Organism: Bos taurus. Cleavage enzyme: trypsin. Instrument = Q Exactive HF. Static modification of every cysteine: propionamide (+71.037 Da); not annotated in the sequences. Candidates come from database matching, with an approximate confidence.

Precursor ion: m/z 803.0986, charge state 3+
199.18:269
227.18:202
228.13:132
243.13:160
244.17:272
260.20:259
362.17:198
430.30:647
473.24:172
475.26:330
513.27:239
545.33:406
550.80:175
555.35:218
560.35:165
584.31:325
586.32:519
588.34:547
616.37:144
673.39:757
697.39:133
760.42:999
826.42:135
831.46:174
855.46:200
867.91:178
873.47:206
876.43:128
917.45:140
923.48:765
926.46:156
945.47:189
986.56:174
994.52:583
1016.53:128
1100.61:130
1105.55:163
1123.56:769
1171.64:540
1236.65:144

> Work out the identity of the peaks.
260.20  y2 +LK
430.30  y4 +GI
545.33  y5 +N[+0.9840]
616.37  y6 +A
673.39  y7 +G
760.42  y8 +S
923.48  y9 +Y
994.52  y10 +A
1123.56  y11 +E
1236.65  y12 +I
227.18  b2 +II
475.26  b4 +TM[+15.9949]
588.34  b5 +L
873.47  b8 +PTS
986.56  b9 +I
1100.61  b10 +N
1171.64  b11 +A
1105.55  y11-H2O
855.46  b8-H2O
199.18  a2
228.13  int IN
243.13  int IE
362.17  int ITM[+15.9949]
513.27  int PTSIN
584.31  int PTSINA

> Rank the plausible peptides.
IITM[+15.9949]LPTSINAIEAYSGAN[+0.9840]GILK - 99%

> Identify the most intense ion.
m/z 760.42 is labelled y8, which refers to the last 8 residues (SGANGILK), charge 1+.

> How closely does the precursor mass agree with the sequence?
A theoretical m/z of 803.0978 puts the error at +1.0 ppm.

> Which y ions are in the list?
y2, y4, y5, y6, y7, y8, y9, y10, y11 and y12.

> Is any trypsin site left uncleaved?
Count: 0.